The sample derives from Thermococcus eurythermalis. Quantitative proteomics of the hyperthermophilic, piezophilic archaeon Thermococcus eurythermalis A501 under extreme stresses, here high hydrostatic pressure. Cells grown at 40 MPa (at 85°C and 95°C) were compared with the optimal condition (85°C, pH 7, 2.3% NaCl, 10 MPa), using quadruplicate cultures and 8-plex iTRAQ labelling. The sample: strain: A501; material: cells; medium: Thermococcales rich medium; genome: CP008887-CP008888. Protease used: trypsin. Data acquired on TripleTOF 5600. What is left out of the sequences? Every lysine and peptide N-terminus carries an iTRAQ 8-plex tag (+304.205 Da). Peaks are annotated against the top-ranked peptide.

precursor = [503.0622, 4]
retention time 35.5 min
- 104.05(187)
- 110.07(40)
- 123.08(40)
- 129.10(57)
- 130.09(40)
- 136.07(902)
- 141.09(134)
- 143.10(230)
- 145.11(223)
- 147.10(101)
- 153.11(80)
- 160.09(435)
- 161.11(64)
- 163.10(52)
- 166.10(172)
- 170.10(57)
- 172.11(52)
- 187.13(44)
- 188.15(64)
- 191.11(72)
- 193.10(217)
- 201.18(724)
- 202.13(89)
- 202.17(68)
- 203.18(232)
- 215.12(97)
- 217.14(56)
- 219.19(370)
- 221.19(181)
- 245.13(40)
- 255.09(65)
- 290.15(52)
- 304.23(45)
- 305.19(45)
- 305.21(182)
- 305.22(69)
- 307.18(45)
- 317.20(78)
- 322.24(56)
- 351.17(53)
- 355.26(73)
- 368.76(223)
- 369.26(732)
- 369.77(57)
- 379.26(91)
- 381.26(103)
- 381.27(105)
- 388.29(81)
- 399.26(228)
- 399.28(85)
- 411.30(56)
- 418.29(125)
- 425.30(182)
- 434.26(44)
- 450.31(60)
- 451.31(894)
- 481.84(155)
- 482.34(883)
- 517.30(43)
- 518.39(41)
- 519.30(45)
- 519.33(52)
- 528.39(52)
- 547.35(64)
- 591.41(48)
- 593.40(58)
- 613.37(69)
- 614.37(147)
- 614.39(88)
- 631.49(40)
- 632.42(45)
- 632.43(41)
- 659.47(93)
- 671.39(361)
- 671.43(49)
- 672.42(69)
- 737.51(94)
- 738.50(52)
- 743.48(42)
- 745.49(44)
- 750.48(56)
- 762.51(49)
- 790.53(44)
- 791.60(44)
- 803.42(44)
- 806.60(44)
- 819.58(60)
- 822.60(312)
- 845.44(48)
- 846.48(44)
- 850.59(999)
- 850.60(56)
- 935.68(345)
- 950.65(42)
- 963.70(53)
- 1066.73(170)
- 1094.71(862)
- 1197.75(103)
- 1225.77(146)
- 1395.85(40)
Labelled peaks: [(451.31, "y1 +K"), (614.39, "y2 +Y"), (671.39, "y3 +G"), (737.51, "b1 +K"), (369.26, "b1 2+"), (850.59, "b2 +L"), (963.70, "b3 +L"), (482.34, "b3 2+"), (1094.71, "b4 +M"), (1225.77, "b5 +M"), (613.37, "b5 2+"), (1395.85, "b7 +LG"), (822.60, "a2"), (935.68, "a3"), (1066.73, "a4"), (1197.75, "a5"), (217.14, "internal LM-CO"), (245.13, "internal LM"), (104.05, "Imm-M"), (136.07, "Imm-Y")]
Suggested sequence: KLLMMLGYK (99%)
Modified residues: only the fixed ones
Chemical formula: C72[13C]21H161N20[15N]3O20S2
Precursor error: -7.4 ppm
Explained intensity: 48%
Backbone bonds with an ion: 8 of 8
Protein: Elongation factor 1-alpha (tuf, A0A097QW59)
Residues: 165-173
Precursor neutral mass: 2008.220 Da
Stretches of unproven order: none